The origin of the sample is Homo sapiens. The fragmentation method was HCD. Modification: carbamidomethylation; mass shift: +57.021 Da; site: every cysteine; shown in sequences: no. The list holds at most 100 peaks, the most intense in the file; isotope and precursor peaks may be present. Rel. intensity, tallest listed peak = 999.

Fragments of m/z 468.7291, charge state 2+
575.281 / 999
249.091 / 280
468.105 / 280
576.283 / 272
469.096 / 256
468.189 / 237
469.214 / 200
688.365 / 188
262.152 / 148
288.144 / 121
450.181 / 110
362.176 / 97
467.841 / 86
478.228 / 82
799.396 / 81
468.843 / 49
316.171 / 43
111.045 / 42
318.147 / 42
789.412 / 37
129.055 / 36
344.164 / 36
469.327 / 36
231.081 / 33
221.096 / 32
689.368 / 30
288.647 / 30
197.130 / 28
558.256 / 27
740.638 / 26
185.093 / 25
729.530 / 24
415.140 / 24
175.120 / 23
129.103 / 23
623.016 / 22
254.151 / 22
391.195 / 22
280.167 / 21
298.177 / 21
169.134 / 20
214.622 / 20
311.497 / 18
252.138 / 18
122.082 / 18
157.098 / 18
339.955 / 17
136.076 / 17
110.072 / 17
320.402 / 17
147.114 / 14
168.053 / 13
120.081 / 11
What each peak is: 175.120 (y1); 262.152 (y2); 391.195 (y3); 478.228 (y4); 575.281 (y5); 288.144 (y5²⁺); 688.365 (y6); 789.412 (y7); 249.091 (b2); 362.176 (b3); 558.256 (y5-NH3); 185.093 (b2-CH4SO); 231.081 (b2-H2O); 298.177 (b3-CH4SO); 344.164 (b3-H2O); 221.096 (a2); 288.647 (y5²⁺ M+1); 576.283 (y5 M+1); 689.368 (y6 M+1)
Sequence: M[+15.9949]TLPSESR [0.99]
Modifications: oxidation on M1; Molecular formula: C37H65N11O15S; Monoisotopic mass: 935.4382 Da; Cleavages seen: 7 of 7; Species: Homo sapiens; Measured neutral mass: 935.444 Da